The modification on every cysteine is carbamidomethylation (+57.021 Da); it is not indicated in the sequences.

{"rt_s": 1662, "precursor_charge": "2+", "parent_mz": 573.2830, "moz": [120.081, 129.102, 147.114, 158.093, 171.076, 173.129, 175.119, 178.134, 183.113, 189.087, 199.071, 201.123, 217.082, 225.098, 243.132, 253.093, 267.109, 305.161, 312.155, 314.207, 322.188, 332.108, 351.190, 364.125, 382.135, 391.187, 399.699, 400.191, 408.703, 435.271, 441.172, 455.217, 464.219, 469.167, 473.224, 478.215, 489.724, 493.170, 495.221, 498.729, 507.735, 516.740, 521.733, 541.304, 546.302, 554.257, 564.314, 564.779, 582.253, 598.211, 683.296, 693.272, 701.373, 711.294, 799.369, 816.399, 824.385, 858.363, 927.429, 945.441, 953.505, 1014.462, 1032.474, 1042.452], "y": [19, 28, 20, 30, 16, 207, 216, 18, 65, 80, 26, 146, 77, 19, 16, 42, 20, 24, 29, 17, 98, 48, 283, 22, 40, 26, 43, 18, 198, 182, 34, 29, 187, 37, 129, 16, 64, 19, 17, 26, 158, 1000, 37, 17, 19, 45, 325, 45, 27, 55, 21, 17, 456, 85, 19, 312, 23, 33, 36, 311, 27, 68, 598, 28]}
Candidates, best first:
  ISEDHELFR (99%)
Formula: C50H76N14O17
Calculated monoisotopic mass: 1144.5513 Da
Precursor error: +0.1 ppm
Bonds covered: 8 of 8
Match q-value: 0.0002
Stretches of unproven order: none
Peaks accounted for: 175.119 [y1 +R], 322.188 [y2 +F], 435.271 [y3 +L], 564.314 [y4 +E], 701.373 [y5 +H], 351.190 [y5++], 816.399 [y6 +D], 408.703 [y6++], 945.441 [y7 +E], 473.224 [y7++], 1032.474 [y8 +S], 516.740 [y8++], 201.123 [b2 +IS], 582.253 [b5 +EDH], 711.294 [b6 +E], 824.385 [b7 +L], 158.093 [y1-NH3], 305.161 [y2-NH3], 546.302 [y4-H2O], 799.369 [y6-NH3], 399.699 [y6-H2O++], 400.191 [y6-NH3++], 927.429 [y7-H2O], 464.219 [y7-H2O++], 1014.462 [y8-H2O], 507.735 [y8-H2O++], 183.113 [b2-H2O], 312.155 [b3-H2O], 173.129 [a2], 554.257 [a5], 683.296 [a6], 189.087 [SE-CO internal], 199.071 [SE-H2O internal], 217.082 [SE internal], 225.098 [DH-CO internal], 243.132 [EL internal], 253.093 [DH internal], 267.109 [HE internal], 332.108 [SED internal], 364.125 [EDH-H2O internal], 382.135 [EDH internal], 469.167 [SEDH internal], 495.221 [DHEL internal], 120.081 [imm. F]

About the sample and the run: The sample: organism: Metallosphaera javensis and Candidatus Micrarchaeota ARM-1; material: whole cells; treatment: co-culture with symbiont ARM-1. The protein sample was treated with trypsin for digestion. Fragment spectra were generated by HCD and measured on Orbitrap Exploris 480.